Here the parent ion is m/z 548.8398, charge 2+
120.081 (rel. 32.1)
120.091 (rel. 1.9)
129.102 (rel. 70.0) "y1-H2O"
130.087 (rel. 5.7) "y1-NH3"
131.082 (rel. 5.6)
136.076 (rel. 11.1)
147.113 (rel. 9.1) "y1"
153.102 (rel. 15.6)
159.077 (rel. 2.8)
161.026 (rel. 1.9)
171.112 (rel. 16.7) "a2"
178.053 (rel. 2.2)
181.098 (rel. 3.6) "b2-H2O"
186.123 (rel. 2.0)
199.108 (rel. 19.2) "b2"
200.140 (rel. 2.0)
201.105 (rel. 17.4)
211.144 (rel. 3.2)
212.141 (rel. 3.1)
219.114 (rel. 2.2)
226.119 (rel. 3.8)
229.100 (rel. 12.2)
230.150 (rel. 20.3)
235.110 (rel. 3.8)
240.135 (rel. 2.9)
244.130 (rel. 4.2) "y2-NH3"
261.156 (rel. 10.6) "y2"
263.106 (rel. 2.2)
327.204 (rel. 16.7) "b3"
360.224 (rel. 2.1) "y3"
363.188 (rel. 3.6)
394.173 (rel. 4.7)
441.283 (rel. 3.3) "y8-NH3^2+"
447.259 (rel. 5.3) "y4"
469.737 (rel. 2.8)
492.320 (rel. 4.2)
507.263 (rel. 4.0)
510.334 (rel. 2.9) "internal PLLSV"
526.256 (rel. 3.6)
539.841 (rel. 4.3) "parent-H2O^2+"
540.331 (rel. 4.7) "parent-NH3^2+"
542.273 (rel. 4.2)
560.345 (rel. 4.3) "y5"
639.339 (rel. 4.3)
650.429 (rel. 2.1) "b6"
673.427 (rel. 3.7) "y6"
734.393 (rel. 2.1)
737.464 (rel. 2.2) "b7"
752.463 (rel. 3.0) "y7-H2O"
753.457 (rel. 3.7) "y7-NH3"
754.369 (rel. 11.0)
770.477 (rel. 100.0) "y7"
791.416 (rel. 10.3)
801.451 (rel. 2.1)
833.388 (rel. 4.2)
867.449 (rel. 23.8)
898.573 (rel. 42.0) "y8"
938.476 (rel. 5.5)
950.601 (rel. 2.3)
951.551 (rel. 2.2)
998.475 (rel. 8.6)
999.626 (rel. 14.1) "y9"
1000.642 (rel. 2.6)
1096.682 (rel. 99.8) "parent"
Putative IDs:
1. PTKPLLSVNK: 99%
Theoretical neutral mass: 1095.6652 Da
Error: -0.1 ppm
Backbone bonds with an ion: 9 of 9
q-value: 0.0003
Organism: Homo sapiens
Specificity: one end was not made by the enzyme
Residues whose order the peaks leave open: none

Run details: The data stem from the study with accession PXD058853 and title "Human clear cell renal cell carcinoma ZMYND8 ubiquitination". Taxonomy: Homo sapiens. The study asks how the ubiquitin ligase adaptor SPOP modifies ZMYND8 in clear cell renal cell carcinoma and drives mTOR inhibitor resistance. For this dataset, tagged ZMYND8 was co-expressed with ubiquitin and SPOP in 293T cells and immunopurified (anti-HA or anti-Flag) to map ubiquitination sites. Experimental condition: strain: HEK293T; material: cell lysate immunoprecipitate; genotype: overexpression of tagged ZMYND8, ubiquitin and SPOP. Protein cleavage by trypsin. MS/MS acquired on LTQ Orbitrap Elite. Multiply charged fragments may be listed at their singly charged m/z, since the data were charge-deconvoluted.